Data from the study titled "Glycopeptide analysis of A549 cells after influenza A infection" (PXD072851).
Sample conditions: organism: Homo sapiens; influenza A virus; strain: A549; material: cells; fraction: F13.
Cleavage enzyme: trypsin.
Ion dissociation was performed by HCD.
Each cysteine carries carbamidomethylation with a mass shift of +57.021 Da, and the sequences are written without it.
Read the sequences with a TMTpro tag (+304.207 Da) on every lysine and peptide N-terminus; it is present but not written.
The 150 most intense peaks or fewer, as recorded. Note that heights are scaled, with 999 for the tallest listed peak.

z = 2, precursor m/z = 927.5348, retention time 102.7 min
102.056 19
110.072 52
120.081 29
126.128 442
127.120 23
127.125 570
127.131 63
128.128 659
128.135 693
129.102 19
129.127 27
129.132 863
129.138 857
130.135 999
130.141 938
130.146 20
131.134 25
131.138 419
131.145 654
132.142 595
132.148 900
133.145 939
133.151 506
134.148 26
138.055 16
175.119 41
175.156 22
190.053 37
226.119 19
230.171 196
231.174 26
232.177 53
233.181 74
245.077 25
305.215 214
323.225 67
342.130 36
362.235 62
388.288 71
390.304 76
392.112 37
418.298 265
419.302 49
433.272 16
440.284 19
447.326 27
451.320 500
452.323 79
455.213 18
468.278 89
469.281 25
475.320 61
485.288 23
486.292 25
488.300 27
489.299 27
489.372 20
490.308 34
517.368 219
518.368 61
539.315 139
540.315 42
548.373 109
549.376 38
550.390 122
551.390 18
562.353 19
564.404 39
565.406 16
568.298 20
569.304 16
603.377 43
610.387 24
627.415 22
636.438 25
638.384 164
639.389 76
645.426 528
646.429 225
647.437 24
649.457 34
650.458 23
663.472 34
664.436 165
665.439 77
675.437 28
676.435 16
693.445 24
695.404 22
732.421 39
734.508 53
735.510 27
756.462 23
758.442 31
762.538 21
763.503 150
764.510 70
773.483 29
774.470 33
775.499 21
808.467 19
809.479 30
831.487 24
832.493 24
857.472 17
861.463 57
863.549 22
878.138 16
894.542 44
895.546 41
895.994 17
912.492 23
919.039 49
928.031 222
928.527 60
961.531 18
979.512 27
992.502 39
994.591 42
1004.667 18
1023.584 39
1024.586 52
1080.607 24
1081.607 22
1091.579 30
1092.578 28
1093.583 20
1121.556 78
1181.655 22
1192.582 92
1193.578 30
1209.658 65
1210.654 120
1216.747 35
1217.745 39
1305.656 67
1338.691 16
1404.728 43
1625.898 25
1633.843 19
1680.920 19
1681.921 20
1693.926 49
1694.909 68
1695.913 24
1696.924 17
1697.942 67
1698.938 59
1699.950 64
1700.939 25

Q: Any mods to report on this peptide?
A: None.

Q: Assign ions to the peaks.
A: [(102.056, "imm(E)"), (120.081, "imm(F)"), (126.128, "reporter ion"), (127.120, "reporter ion"), (127.125, "reporter ion"), (127.131, "reporter ion"), (128.128, "reporter ion"), (128.135, "reporter ion"), (129.127, "reporter ion"), (129.132, "reporter ion"), (129.138, "reporter ion"), (130.135, "reporter ion"), (130.141, "reporter ion"), (130.146, "reporter ion"), (131.134, "reporter ion"), (131.138, "reporter ion"), (131.145, "reporter ion"), (132.142, "reporter ion"), (132.148, "reporter ion"), (133.145, "reporter ion"), (133.151, "reporter ion"), (134.148, "reporter ion"), (305.215, "tag ion"), (390.304, "a1"), (418.298, "b1"), (419.302, "b1 iso1"), (451.320, "y1"), (452.323, "y1 iso1"), (489.372, "a2"), (517.368, "b2"), (518.368, "b2 iso1"), (548.373, "y2"), (549.376, "y2 iso1"), (627.415, "y3-H2O"), (636.438, "a3"), (645.426, "y3"), (646.429, "y3 iso1"), (647.437, "y3 iso2"), (664.436, "b3"), (665.439, "b3 iso1"), (735.510, "a4"), (756.462, "y4-H2O"), (763.503, "b4"), (764.510, "b4 iso1"), (774.470, "y4"), (831.487, "y5"), (832.493, "y5 iso1"), (894.542, "b5"), (895.546, "b5 iso1"), (1023.584, "b6"), (1080.607, "b7"), (1081.607, "b7 iso1"), (1091.579, "y7"), (1092.578, "y7 iso1"), (1093.583, "y7 iso2"), (1181.655, "a8"), (1209.658, "b8")]

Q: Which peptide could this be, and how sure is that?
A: LVFVMEGEPPK - 90%
Likely also present: YAVPDEILVVK (2+, m/z 927.57): b2 539.315, y2 550.390, b3 638.384, y3 649.457, y4 762.538, b6 979.512, y6 1004.667, y8 1216.747